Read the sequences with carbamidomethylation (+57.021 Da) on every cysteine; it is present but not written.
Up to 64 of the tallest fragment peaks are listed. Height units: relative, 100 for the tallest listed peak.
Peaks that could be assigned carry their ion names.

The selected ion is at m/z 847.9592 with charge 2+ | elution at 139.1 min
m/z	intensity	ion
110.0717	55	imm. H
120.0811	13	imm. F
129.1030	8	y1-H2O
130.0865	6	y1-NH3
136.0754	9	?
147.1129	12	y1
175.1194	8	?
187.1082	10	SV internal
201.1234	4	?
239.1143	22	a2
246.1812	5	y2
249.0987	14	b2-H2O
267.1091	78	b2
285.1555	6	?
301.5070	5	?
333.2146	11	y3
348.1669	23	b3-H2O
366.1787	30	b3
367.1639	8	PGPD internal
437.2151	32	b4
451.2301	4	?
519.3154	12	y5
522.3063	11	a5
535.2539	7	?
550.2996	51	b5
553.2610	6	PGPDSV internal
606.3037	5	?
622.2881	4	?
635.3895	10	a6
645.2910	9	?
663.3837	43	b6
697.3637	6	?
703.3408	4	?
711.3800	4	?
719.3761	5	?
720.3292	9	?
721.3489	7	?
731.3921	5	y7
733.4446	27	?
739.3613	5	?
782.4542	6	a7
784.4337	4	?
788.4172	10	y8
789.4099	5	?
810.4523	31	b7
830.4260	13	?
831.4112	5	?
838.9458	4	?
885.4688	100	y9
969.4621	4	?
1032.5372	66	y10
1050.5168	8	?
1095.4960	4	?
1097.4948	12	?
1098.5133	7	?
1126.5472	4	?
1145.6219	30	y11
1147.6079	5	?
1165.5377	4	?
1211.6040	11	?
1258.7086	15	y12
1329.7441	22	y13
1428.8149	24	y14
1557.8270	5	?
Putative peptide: HEVALIFPGPDSVSVK [0.99]
PTMs: none | Calculated mass: 1693.9039 Da | Intensity explained: 77% | Cleavages seen: 12 of 15 | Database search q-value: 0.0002 | From protein: tRNA-uridine aminocarboxypropyltransferase 1 (DTWD1, A0A3Q2U7Z9) | Position in protein: 166-181 | Taxon: Gallus gallus | Neutral mass: 1693.904 Da

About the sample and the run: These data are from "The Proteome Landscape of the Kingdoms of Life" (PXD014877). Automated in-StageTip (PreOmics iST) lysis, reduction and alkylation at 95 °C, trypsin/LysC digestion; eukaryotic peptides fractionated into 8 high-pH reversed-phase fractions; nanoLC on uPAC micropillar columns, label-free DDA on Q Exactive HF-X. Experimental condition: organism: Gallus gallus; fraction: high-pH fraction 7. The protease used was trypsin. Fragmentation | HCD.